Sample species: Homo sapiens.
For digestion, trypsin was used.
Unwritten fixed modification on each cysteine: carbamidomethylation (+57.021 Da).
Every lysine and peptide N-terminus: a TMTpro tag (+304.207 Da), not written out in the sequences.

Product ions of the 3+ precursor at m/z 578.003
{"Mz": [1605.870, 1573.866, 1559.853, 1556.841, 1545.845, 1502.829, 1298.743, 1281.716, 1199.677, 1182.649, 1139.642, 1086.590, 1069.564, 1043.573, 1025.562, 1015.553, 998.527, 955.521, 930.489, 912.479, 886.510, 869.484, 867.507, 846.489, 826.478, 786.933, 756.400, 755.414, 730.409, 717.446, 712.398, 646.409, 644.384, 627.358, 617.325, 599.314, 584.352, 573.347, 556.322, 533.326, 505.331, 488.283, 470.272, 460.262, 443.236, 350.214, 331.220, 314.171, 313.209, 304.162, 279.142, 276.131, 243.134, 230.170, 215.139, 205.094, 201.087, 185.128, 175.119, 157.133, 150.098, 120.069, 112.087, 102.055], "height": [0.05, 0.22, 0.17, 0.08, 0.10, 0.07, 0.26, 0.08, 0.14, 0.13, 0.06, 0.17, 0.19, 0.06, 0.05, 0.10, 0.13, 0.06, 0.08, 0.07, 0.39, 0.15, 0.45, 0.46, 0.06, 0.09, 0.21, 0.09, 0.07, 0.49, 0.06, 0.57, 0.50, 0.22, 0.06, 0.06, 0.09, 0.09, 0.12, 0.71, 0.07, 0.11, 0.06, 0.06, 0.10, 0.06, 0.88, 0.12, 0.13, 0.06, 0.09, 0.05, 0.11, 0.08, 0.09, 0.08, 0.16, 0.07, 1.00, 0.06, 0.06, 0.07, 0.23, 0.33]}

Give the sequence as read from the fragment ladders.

The neutral mass is 1730.987 Da for the 3+ precursor at m/z 578.003.

y-ion series, C-terminus onward, starting at 19.018 (water plus a proton):
y1 175.119: +156.101 = R
y2 331.220: +156.101 = R
y3 460.262: +129.042 = E
y4 573.347: +113.085 = L/I
y5 644.384: +71.037 = A
y7 886.510: +242.126 = a gap (could be E + L/I, in either order)
y8 1015.553: +129.043 = E
y9 1086.590: +71.037 = A
y10 1199.677: +113.087 = L/I
y11 1298.743: +99.066 = V
Gap from the last y ion to MH+: 433.25 = E with the terminal +304.21

b series from the N-terminal end, starting value H+ (1.007):
b2 533.326: +532.319 = a gap (could be D + L/I, or E + V, or M + P, after taking off the terminal +304.21, in either order)
b3 646.409: +113.083 = L/I
b4 717.446: +71.037 = A
b5 846.489: +129.043 = E

The steps fix EVLAE(242.126 Da)ALERR, where a mass stands for residues that they leave open. L = Leu or Ile.

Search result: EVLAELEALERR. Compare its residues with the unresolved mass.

242.126 = LE (calculated 242.127)
Total: 1730.985 Da calculated, 1730.987 Da from the precursor.

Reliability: almost certain, 99%
Peaks accounted for: imm(E) = 102.055; imm(R-17) = 112.087; int. LA-28 = 157.133; y1 = 175.119; int. LA = 185.128; int. AE = 201.087; int. EL-28 = 215.139; int. EL = 243.134; y2-18 = 313.209; int. LAE = 314.171; y2 = 331.220; y3-17 = 443.236; y3 = 460.262; int. ALER = 470.272; a2 = 505.331; b2 = 533.326; y4-17 = 556.322; y4 = 573.347; y5-17 = 627.358; y5 = 644.384; b3 = 646.409; b4 = 717.446; y6-18 = 755.414; y6-17 = 756.400; b5 = 846.489; y7-17 = 869.484; y7 = 886.510; y8-17 = 998.527; y8 = 1015.553; y9-17 = 1069.564; y9 = 1086.590; y10-17 = 1182.649; y10 = 1199.677; y11-17 = 1281.716; y11 = 1298.743